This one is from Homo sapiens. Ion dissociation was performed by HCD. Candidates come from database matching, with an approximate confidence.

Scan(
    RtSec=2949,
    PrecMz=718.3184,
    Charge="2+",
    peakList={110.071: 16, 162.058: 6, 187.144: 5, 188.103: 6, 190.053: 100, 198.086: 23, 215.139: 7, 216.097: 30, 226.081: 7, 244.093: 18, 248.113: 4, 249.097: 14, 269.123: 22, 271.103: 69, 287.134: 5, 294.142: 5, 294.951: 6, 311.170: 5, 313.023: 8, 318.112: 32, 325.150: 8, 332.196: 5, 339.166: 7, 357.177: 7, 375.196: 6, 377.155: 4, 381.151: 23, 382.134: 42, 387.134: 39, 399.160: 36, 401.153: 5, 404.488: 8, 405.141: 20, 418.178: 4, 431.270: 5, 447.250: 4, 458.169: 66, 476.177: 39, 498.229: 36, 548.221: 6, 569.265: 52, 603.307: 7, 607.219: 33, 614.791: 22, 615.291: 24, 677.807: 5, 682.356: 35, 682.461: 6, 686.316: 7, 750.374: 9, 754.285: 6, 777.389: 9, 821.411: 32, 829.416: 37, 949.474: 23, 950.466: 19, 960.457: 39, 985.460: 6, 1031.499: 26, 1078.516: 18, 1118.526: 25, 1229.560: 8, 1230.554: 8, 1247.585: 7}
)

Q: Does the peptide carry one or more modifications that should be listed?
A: Yes. To be listed: acetylation on the N-terminus and oxidation on M1.

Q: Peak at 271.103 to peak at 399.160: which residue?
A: The separation is 128.057, consistent with glutamine (Q) at residue mass 128.059.

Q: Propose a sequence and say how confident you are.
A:
#1 [+42.0106]-M[+15.9949]QSAMFLAVQHD (0.99)

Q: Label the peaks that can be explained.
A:
110.071  immonium H
162.058  a1
188.103  internal QS-CO
190.053  b1
198.086  internal QS-H2O
216.097  internal QS
269.123  internal QSA-H2O
271.103  y2
287.134  internal QSA
318.112  b2
332.196  internal FLA
381.151  y3-H2O
382.134  y3-NH3
387.134  b3-H2O
399.160  y3
405.141  b3
458.169  b4-H2O
476.177  b4
498.229  y4
569.265  y5
607.219  b5
614.791  y11-H2O++
615.291  y11-H2O++ iso1
682.356  y6
686.316  precursor-CH4SO++
754.285  b6
829.416  y7
960.457  y8
1031.499  y9
1118.526  y10
1229.560  y11-NH3
1230.554  y11-NH3 iso1

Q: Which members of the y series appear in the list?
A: y2, y3, y4, y5, y6, y7, y8, y9 and y10.

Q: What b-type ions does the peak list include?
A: b1, b2, b3, b4, b5 and b6.

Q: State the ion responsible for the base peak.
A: m/z 190.053 is due to b1, that is, the first residue (M), charge 1+.